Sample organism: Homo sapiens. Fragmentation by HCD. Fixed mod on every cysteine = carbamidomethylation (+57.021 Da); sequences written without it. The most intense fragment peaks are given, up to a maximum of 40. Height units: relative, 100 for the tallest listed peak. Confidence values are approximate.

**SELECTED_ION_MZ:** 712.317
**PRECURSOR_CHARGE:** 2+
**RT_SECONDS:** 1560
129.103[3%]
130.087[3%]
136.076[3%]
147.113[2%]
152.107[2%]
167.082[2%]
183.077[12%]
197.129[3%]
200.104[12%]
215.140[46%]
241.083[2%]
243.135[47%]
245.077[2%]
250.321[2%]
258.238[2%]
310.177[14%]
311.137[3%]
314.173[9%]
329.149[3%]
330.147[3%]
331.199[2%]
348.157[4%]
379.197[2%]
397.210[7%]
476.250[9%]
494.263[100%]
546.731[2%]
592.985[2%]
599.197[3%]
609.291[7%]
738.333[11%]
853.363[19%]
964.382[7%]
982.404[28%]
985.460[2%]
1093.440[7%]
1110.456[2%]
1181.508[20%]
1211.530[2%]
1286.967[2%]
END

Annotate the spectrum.
147.11 -> y1 +K, 310.18 -> y2 +Y, 397.21 -> y3 +S, 494.26 -> y4 +P, 609.29 -> y5 +D, 738.33 -> y6 +E, 853.36 -> y7 +D, 982.40 -> y8 +E, 1110.46 -> y9 +Q, 1181.51 -> y10 +A, 243.14 -> b2 +LE, 314.17 -> b3 +A, 129.10 -> y1-H2O, 130.09 -> y1-NH3, 379.20 -> y3-H2O, 476.25 -> y4-H2O, 1093.44 -> y9-NH3, 546.73 -> y9-H2O 2+, 215.14 -> a2, 200.10 -> AQ internal, 245.08 -> ED internal, 311.14 -> EAQ-H2O internal, 329.15 -> EAQ internal, 330.15 -> PSY-H2O internal, 348.16 -> PSY internal, 136.08 -> immonium Y

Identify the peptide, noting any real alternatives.
* LEAQEDEDPSYK	near certain, 99%

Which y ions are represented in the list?
y1, y2, y3, y4, y5, y6, y7, y8, y9 and y10.

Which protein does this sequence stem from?
Rho guanine nucleotide exchange factor 35 (ARHGEF35, A5YM69), residues 38 to 49; the same sequence is also encoded elsewhere (other genes: 1).